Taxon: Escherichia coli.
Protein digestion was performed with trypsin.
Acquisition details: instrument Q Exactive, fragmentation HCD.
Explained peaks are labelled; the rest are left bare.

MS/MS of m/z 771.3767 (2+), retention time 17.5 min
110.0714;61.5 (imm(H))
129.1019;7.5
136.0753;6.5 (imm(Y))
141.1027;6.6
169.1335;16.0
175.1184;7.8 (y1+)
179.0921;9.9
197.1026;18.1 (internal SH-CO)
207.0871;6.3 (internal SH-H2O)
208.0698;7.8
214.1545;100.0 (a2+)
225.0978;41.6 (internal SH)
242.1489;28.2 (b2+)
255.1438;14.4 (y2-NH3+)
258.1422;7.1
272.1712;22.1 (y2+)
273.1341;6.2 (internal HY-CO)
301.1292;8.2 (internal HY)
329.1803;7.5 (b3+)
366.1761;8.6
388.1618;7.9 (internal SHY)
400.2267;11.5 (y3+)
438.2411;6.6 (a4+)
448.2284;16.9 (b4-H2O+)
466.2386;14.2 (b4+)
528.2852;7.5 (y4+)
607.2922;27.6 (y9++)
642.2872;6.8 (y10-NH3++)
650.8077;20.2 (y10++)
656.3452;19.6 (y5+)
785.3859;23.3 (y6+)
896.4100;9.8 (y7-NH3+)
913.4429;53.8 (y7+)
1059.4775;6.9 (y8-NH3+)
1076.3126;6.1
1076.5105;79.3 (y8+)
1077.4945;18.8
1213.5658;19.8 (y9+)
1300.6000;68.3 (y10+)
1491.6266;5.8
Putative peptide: (cam)-AISHYQEQQQPR (confidence 0.75)
Observed mass: 1540.739 Da